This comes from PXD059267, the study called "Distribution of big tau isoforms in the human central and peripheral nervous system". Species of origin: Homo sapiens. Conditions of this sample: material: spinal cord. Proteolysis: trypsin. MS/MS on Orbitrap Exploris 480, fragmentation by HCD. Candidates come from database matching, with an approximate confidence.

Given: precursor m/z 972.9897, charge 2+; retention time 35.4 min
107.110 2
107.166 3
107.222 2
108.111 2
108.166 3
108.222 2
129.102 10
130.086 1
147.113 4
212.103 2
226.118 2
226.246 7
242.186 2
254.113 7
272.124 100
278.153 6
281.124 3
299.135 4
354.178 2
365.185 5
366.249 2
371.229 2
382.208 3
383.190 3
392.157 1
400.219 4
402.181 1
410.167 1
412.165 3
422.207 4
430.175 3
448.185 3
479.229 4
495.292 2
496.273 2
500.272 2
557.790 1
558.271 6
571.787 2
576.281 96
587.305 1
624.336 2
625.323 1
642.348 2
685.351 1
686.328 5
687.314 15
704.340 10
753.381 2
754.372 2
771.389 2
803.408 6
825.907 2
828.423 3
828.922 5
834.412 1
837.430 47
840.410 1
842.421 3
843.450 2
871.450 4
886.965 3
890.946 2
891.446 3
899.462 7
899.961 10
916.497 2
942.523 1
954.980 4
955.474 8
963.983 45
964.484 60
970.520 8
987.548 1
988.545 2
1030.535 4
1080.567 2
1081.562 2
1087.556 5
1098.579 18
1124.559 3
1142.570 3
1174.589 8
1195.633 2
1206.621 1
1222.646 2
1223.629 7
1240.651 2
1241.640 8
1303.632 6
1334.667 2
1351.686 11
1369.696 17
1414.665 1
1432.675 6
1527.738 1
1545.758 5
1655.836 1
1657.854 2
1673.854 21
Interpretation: (+43.01)-EVKLEESGGGLVQPGGSMK (confidence 0.75); alternatively something else (confidence 0.25)
Ions assigned: 147.113 = y1+, 278.153 = y2+, 365.185 = y3+, 422.207 = y4+, 479.229 = y5+, 576.281 = y6+, 704.340 = y7+, 803.408 = y8+, 916.497 = y9+, 1030.535 = y11+, 1087.556 = y12+, 1174.589 = y13+, 1303.632 = y14+, 1432.675 = y15+, 1545.758 = y16+, 1673.854 = y17+, 837.430 = y17++, 886.965 = y18++, 272.124 = b2+, 400.219 = b3+, 642.348 = b5+, 771.389 = b6+, 1142.570 = b11+, 571.787 = b11++, 1241.640 = b12+, 1369.696 = b13+, 685.351 = b13++, 834.412 = b17++, 129.102 = y1-H2O+, 130.086 = y1-NH3+, 558.271 = y6-H2O+, 686.328 = y7-H2O+, 687.314 = y7-NH3+, 899.462 = y9-NH3+, 1414.665 = y15-H2O+, 1527.738 = y16-H2O+, 1655.836 = y17-H2O+, 828.423 = y17-H2O++, 828.922 = y17-NH3++, 254.113 = b2-H2O+, 382.208 = b3-H2O+, 383.190 = b3-NH3+, 495.292 = b4-H2O+, 496.273 = b4-NH3+, 624.336 = b5-H2O+, 625.323 = b5-NH3+, 753.381 = b6-H2O+, 840.410 = b7-H2O+, 1124.559 = b11-H2O+, 1223.629 = b12-H2O+, 1351.686 = b13-H2O+, 825.907 = b17-NH3++, 963.983 = precursor-H2O++, 964.484 = precursor-NH3++, 212.103 = internal PGG, 226.118 = internal QP, 242.186 = internal KL, 299.135 = internal PGGS, 371.229 = internal KLE, 430.175 = internal PGGSM, 500.272 = internal KLEE